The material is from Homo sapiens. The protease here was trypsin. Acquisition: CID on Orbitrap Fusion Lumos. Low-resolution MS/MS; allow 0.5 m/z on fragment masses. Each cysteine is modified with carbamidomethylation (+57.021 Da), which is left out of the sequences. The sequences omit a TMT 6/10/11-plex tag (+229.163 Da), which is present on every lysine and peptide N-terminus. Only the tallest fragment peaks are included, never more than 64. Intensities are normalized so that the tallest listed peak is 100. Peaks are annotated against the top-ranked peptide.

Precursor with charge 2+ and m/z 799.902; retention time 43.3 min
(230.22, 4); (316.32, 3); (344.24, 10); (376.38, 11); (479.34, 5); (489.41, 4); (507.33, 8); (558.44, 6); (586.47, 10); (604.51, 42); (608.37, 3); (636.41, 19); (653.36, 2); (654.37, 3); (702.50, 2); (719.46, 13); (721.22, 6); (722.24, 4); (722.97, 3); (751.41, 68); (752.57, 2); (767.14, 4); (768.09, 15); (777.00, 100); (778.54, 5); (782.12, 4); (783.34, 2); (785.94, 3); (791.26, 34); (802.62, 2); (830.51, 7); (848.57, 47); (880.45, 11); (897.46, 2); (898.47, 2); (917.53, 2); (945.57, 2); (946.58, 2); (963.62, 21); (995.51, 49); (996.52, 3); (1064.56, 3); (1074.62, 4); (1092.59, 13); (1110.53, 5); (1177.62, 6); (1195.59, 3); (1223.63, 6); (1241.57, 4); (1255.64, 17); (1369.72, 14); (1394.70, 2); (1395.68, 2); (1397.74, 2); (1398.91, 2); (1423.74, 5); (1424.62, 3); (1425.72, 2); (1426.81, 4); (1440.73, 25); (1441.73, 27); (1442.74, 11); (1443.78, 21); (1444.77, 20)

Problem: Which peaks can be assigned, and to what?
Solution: 376.38 (y1 +K) | 604.51 (y3 +S[+27.9949]L) | 719.46 (y4 +D) | 848.57 (y5 +E) | 963.62 (y6 +D) | 1092.59 (y7 +E) | 1255.64 (y8 +Y) | 344.24 (b1 +N) | 507.33 (b2 +Y) | 636.41 (b3 +E) | 751.41 (b4 +D) | 880.45 (b5 +E) | 995.51 (b6 +D) | 1110.53 (b7 +S[+27.9949]) | 1223.63 (b8 +L) | 586.47 (y3-18) | 830.51 (y5-18) | 945.57 (y6-18) | 1074.62 (y7-18) | 316.32 (a1) | 479.34 (a2) | 608.37 (a3) | 1195.59 (a8) | 791.26 (precursor-18^2) | 752.57 (b4 13C) | 996.52 (b6 13C)

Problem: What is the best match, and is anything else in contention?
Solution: NYEDEDS[+27.9949]LK, 90%

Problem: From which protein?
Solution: DNA topoisomerase 2-alpha (TOP2A, P11388), residues 521 to 529.

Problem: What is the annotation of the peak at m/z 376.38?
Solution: The identity of the m/z 376.38 peak is y1: the last residue (K), charge 1+.

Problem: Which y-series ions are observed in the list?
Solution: y1, y3, y4, y5, y6, y7 and y8.

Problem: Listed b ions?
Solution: b1, b2, b3, b4, b5, b6, b7 and b8.